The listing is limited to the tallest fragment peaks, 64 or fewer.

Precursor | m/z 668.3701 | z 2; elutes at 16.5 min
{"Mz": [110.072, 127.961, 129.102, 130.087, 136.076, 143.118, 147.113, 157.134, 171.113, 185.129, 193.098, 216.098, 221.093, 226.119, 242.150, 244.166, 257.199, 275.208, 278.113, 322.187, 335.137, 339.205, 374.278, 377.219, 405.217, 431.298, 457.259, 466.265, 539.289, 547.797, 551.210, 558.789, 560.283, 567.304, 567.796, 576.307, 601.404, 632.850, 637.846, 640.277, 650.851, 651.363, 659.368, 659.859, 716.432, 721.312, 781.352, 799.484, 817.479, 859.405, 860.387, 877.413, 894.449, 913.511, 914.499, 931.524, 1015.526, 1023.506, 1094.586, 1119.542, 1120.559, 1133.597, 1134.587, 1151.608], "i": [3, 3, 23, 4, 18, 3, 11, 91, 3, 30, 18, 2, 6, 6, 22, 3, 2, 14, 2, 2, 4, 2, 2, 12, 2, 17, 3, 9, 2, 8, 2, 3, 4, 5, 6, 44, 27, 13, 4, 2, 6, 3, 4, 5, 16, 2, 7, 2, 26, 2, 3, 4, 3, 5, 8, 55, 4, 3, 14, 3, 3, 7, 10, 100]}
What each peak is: y1-H2O (129.102), y1-NH3 (130.087), imm Y (136.076), int. IG-CO (143.118), y1 (147.113), a2 (157.134), int. IG (171.113), b2 (185.129), int. GY-CO (193.098), int. NT (216.098), int. GY (221.093), b3 (242.150), y2-H2O (257.199), y2 (275.208), int. YN (278.113), int. GYN (335.137), y3 (374.278), a4 (377.219), b4 (405.217), y4 (431.298), y9-H2O^2 (457.259), y9^2 (466.265), y10-NH3^2 (539.289), y10^2 (547.797), y11-H2O^2 (567.304), y11-NH3^2 (567.796), y11^2 (576.307), y6 (601.404), y12^2 (632.850), p-H2O^2 (659.368), p-NH3^2 (659.859), y7 (716.432), y8 (817.479), y9-H2O (913.511), y9-NH3 (914.499), y9 (931.524), y10 (1094.586), y11-H2O (1133.597), y11-NH3 (1134.587), y11 (1151.608)
Rank 1: AIGYNTDGIGVKK (99%)
Calculated monoisotopic mass: 1334.7194 Da
Precursor mass error: +4.7 ppm
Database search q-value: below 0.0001
Protein match: Shikimate dehydrogenase (NADP(+)) (aroE, Q6LYQ2)
Residues: 100-112
Organism: Methanococcus maripaludis

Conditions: The study's record names Nitratidesulfovibrio vulgaris str. Hildenborough and Methanococcus maripaludis S2. Recorded for this sample: treatment: monoculture; material: whole cells; medium: CCMA medium, anaerobic, 37 °C; time: stationary phase. The sample was digested using trypsin. Note that the data were acquired on Orbitrap Exploris 480 with HCD fragmentation.